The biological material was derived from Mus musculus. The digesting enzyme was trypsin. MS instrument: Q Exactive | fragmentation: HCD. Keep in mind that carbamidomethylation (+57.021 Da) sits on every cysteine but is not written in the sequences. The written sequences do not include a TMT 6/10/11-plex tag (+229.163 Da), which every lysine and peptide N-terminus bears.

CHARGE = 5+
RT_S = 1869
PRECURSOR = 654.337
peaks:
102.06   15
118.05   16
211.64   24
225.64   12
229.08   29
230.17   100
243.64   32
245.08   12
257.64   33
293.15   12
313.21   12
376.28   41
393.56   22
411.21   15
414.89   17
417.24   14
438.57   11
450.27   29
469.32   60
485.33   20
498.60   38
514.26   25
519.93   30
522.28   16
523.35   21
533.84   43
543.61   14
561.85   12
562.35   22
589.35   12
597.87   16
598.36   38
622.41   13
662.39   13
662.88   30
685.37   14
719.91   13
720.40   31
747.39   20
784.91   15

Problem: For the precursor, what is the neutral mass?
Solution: 3266.649 Da, from (m/z − 1.00728) × 5.

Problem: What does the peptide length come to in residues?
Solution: 21 residues in total.

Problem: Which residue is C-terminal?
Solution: Lysine, written K.

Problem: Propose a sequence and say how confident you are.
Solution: M(ox)HAGQDKAEDAAEDEEEGKFK (very strong)

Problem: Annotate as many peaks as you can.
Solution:
m/z 230.17: tag ion
m/z 469.32: y4++
m/z 533.84: y5++
m/z 376.28: y1
m/z 598.36: y6++
m/z 257.64: b2++
m/z 720.40: y8++
m/z 662.88: y7++
m/z 519.93: b10+++
m/z 450.27: b2-CH4SO
m/z 514.26: b2
m/z 562.35: GKF internal
m/z 523.35: y2
m/z 414.89: b7+++
m/z 784.91: y9++
m/z 102.06: imm. E
m/z 543.61: b11+++
m/z 589.35: y6-H2O++
m/z 293.15: b3++
m/z 245.08: ED internal
m/z 438.57: b8+++

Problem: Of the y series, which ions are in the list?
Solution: y1, y2, y4, y5, y6, y7, y8 and y9.

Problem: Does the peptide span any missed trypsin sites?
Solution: Yes, 2; the enzyme did not cut after K7 and K19.

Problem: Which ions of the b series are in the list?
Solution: b2, b3, b7, b8, b10 and b11.